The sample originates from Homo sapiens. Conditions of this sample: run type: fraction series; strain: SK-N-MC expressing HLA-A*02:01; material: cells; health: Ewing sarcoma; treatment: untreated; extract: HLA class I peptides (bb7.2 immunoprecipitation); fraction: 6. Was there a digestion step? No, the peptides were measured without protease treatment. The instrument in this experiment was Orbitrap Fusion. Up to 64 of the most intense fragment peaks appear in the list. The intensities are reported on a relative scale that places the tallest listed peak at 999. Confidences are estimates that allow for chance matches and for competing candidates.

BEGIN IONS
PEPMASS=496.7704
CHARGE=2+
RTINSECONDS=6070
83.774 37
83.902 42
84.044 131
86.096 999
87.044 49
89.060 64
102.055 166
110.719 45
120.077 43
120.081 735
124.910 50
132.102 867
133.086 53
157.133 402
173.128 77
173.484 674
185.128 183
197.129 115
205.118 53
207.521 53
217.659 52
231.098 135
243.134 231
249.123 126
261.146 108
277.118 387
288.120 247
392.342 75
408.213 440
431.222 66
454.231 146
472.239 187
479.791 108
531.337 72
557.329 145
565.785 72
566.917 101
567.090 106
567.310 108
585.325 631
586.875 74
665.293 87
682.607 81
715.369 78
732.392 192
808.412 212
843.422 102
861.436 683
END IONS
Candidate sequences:
  AITEGIFEL - very high, 99%
Mods: none
Molecular formula: C46H73N9O15
Theoretical neutral mass: 991.5226 Da
Cleavages seen: 5 of 8
Source protein: Intermembrane lipid transfer protein VPS13B (VPS13B, Q7Z7G8)
Position in protein: 785-793
Species: Homo sapiens
Measured neutral mass: 991.526 Da
Assigned peaks: 132.102 (y1) | 261.146 (y2) | 408.213 (y3) | 808.412 (y7) | 185.128 (b2) | 472.239 (b5) | 585.325 (b6) | 732.392 (b7) | 861.436 (b8) | 243.134 (y2-H2O) | 454.231 (b5-H2O) | 567.310 (b6-H2O) | 843.422 (b8-H2O) | 157.133 (a2) | 557.329 (a6) | 231.098 (internal TE) | 249.123 (internal FE-CO) | 277.118 (internal FE) | 288.120 (internal TEG) | 84.044 (imm E-H2O) | 86.096 (imm L/I) | 102.055 (imm E) | 120.081 (imm F)